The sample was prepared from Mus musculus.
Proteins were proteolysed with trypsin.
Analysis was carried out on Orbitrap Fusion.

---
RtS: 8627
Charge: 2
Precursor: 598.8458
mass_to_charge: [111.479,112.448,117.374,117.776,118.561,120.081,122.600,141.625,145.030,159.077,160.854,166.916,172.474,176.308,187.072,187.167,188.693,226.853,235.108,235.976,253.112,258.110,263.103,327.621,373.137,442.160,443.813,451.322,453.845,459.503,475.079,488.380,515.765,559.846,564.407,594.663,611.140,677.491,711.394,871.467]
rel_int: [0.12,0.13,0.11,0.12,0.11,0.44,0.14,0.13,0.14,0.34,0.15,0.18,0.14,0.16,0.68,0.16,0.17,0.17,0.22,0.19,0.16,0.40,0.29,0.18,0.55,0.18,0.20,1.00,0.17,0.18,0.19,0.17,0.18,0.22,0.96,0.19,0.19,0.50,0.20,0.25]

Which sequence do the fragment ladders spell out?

The precursor is at m/z 598.8458, its charge is 2+, and its neutral mass is 1195.677 Da.

The y series is read from the C-terminus and starts from water plus a proton (19.018):
y1 451.322: +432.304 = K(+304.21)
y2 564.407: +113.085 = L/I
y3 677.491: +113.084 = L/I
What is left from the last y ion to MH+: 519.19 = a gap (residues unknown)

From a start of one proton (1.007), the b ions read from the N-terminal end:
b 187.072: +186.065 = tentatively W, or A + D, or E + G, order unknown
b 258.110: +71.038 = A
b 373.137: +115.027 = D

Given the precursor mass, the b ion at 373.137 and the y ion at 677.491 break bonds that are 147.06 apart: F

Together the steps give [gap 186.065]ADFLLK(tmtpro), with each open stretch written as its mass. Any L could be I.

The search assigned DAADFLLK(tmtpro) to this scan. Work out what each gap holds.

- DA: calculated 186.064, observed 186.065
Peptide mass: 1195.677 Da (calculated).

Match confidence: 99%
Assignments:
120.081,imm F
159.077,a2
187.072,b2
235.108,int(DF-CO)
258.110,b3
263.103,int(DF)
373.137,b4
451.322,y1
564.407,y2
677.491,y3